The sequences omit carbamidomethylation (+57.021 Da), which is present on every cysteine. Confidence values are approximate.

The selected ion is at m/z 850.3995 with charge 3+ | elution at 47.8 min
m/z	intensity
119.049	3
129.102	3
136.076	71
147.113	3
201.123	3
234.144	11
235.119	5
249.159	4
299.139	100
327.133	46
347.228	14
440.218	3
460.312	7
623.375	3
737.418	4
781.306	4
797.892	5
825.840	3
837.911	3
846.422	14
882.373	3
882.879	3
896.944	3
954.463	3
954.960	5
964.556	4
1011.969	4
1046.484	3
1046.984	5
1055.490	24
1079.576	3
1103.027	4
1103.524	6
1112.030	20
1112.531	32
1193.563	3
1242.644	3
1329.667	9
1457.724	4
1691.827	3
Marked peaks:
y1 +K: 147.11
y2 +S: 234.14
y3 +L: 347.23
y4 +I: 460.31
y5 +Y: 623.38
y6 +N: 737.42
y9 +DNL: 1079.58
y10 +Y: 1242.64
y11 +S: 1329.67
y12 +Q: 1457.72
y13 2+ +H: 797.89
y14 +P: 1691.83
y14 2+: 846.42
y15 2+ +T: 896.94
y16 2+ +D: 954.46
y17 2+ +D: 1011.97
y18 2+ +S: 1055.49
y19 2+ +I: 1112.03
y20 2+ +Y: 1193.56
b2 +YY: 327.13
b3 +I: 440.22
y1-H2O: 129.10
y14-NH3 2+: 837.91
y18-H2O 2+: 1046.48
y18-NH3 2+: 1046.98
y19-H2O 2+: 1103.03
y19-NH3 2+: 1103.52
a2: 299.14
int. IS: 201.12
int. PH: 235.12
Y immonium: 136.08
y16 2+ isotope: 954.96
y19 2+ isotope: 1112.53
Leading candidate: YYISDDTPHQSYDNLNYILSK
Confidence in the match: 0.99
Close rivals: none
PTMs: none | Monoisotopic mass: 2548.1758 Da | Error: +0.3 ppm | Explained intensity: 95% | Backbone bonds with an ion: 18 of 20 | Protein match: 3 beta-hydroxysteroid dehydrogenase/Delta 5-->4-isomerase type 2 (HSD3B2, P26439) | Residues: 253-273 | Organism: Homo sapiens | Measured neutral mass: 2548.177 Da | Stretches of unproven order: D13-L15

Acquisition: In terms of species, the sample is from Homo sapiens. Note that fragmentation was by HCD.